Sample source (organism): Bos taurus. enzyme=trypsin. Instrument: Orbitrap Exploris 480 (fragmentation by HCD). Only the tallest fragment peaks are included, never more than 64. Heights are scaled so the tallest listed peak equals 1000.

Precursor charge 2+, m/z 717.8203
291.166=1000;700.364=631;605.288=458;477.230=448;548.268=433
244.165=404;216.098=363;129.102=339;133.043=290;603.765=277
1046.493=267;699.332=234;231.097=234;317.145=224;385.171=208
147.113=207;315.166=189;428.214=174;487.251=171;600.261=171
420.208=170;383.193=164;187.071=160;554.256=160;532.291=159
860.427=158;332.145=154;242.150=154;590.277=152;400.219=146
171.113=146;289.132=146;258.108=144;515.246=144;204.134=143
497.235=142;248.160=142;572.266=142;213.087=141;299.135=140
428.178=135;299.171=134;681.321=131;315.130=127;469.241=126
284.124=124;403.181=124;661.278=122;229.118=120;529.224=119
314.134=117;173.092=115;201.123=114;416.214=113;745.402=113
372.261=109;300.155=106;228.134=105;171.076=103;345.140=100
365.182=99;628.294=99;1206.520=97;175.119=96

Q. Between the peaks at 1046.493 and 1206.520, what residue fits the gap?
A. Spacing 160.027 -> cysteine (C) with carbamidomethylation, residue mass 160.031.

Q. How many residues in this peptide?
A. The peptide is 12 residues long.

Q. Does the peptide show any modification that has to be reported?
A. Modified: yes (carbamidomethylation on C3 and carbamidomethylation on C9).

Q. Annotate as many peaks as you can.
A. y2 at 244.165 | y1-H2O at 129.102 | immonium C(cam) at 133.043 | y10^2 at 603.765 | y9 at 1046.493 | y1 at 147.113 | y4 at 532.291 | y7 at 860.427 | y11^2 at 661.278 | b2 at 229.118 | a2 at 201.123 | y6 at 745.402 | y3 at 372.261 | y10 at 1206.520

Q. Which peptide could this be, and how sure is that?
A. LDC[Carbamidomethyl]GEDNVC[Carbamidomethyl]KPK (confidence 99%)

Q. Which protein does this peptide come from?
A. Integrin alpha-V (ITGAV, P80746), residues 624 to 635; the same sequence is also encoded elsewhere (other genes: 1).

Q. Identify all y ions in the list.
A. y1, y2, y3, y4, y6, y7, y9, y10 and y11.